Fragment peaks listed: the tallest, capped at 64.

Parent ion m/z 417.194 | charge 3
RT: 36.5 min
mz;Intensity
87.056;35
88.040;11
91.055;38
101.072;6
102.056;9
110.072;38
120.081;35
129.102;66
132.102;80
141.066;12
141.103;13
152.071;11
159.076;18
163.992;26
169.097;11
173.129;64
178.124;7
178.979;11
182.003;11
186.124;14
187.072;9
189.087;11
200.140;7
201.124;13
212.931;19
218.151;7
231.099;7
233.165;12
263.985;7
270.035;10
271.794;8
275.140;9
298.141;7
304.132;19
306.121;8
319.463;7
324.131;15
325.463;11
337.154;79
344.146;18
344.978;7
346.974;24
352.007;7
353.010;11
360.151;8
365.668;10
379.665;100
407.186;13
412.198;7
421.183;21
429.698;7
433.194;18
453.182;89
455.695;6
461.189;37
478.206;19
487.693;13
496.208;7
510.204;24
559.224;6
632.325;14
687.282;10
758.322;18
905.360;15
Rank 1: GEHHPEAM[Oxidation]NVL, probability 99%
Elemental formula: C52H80N16O18S
Share of listed intensity explained: 43%
Bond coverage: 8 of 10
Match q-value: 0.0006
From protein: Zinc finger protein 462 (ZNF462, Q96JM2)
Position in protein: 906-916
Annotated peaks: b7++ 379.67, b8++ 453.18, y1 132.10, immonium H 110.07, b4 461.19, immonium N 87.06, b9++ 510.20, a2 159.08, a4 433.19, b7 758.32, b6++ 344.15, b3 324.13, b8 905.36, b6 687.28, b2 187.07, immonium E 102.06, b3-H2O 306.12, b4++ 231.10, int. PEA 298.14

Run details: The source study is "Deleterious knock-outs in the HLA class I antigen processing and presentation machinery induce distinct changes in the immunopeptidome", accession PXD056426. Source organism: Homo sapiens. The sample: strain: HAP1; material: cultured cells; extract: HLA class I immunopeptides (W6/32 immunoprecipitation). No enzymatic digestion preceded the measurement of these peptides. For these measurements the instrument was Q Exactive HF and fragmentation was done by HCD.